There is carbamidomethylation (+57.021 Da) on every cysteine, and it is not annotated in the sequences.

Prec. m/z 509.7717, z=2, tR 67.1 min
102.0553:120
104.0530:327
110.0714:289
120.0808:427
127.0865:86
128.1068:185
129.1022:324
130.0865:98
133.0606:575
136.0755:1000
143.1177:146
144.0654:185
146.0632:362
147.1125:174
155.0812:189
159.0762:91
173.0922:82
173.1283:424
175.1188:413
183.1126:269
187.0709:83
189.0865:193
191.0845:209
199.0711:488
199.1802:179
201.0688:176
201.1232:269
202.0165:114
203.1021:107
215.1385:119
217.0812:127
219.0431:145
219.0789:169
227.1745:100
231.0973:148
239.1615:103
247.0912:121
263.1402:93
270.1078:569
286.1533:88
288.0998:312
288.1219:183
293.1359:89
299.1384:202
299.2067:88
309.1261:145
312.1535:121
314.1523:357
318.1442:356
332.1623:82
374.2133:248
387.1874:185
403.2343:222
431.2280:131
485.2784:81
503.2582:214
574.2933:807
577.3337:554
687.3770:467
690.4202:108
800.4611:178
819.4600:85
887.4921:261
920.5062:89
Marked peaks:
102.0553: immonium E
104.0530: immonium M
175.1188: y(1)
191.0845: a(2)
201.0688: b(2)-H2O
219.0789: b(2)
286.1533: y(2)-NH3
314.1523: b(3)-H2O
332.1623: b(3)
374.2133: y(3)
503.2582: y(4)
574.2933: y(5)
687.3770: y(6)
800.4611: y(7)
887.4921: y(8)
Best hit: MSLLAEAQR
Confidence in the match: high
Not ruled out: none
Formula: C42H75N13O14S
Monoisotopic mass: 1017.5277 Da
Error: +1.1 ppm
Explained intensity: 28%
Backbone bonds with an ion: 7 of 8
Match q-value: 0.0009
Likely interfering peptide: VTELPGYIK (2+, m/z 510.29): y(1) 147.1125, b(2) 201.1232, y(5) 577.3337, y(6) 690.4202, y(7) 819.4600, y(8) 920.5062

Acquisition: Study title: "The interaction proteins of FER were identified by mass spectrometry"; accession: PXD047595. In terms of species, the sample is from Arabidopsis thaliana. Bead-bound IP proteins denatured in GdmCl, filter-aided (10 kDa) trypsin digestion, C18 StageTip desalting; nano-LC C18 90 min gradient on Q Exactive Plus, top-20 DDA HCD. Digest: trypsin. Mass spectrometer Q Exactive Plus, fragmentation HCD.